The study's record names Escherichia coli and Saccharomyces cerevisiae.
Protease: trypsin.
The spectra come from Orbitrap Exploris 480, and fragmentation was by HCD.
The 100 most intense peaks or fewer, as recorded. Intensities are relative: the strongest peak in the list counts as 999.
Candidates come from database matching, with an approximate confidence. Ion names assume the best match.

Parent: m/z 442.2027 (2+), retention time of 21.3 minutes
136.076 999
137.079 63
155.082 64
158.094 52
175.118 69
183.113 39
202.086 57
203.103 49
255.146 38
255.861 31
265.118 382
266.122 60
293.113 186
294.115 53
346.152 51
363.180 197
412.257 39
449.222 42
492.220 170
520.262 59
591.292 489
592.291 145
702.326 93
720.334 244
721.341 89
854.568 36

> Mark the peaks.
175.118 (y(1) +R), 363.180 (y(3) +GM), 492.220 (y(4) +E), 591.292 (y(5) +V), 720.334 (y(6) +E), 293.113 (b(2) +YE), 158.094 (y(1)-17), 346.152 (y(3)-17), 702.326 (y(6)-18), 265.118 (a(2)), 136.076 (Y immonium), 137.079 (Y immonium M+1), 266.122 (a(2) M+1), 294.115 (b(2) M+1), 592.291 (y(5) M+1), 721.341 (y(6) M+1)

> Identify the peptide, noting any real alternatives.
YEVEGMR
Est. probability: 0.99

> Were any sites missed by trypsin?
Missed sites: 0.

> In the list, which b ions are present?
b2.